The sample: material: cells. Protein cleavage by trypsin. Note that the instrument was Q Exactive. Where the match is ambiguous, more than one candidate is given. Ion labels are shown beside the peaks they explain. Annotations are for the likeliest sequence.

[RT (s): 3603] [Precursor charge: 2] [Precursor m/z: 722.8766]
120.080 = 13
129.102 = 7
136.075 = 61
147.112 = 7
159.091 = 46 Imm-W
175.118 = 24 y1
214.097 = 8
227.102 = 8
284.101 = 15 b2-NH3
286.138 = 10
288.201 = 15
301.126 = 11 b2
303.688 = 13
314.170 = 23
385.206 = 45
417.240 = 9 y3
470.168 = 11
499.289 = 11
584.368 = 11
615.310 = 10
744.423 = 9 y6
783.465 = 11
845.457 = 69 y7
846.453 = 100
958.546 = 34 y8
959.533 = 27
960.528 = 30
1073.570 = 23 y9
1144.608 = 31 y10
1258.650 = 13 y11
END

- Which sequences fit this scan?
  WNADITDVLLER
Certainty: 0.99

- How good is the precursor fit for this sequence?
  A theoretical m/z of 722.8752 puts the error at +2.0 ppm.

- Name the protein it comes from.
  6,7-dimethyl-8-ribityllumazine synthase (ribH, A0A9R0U867), residues 28 to 39.

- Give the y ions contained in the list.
  y1, y3, y6, y7, y8, y9, y10 and y11.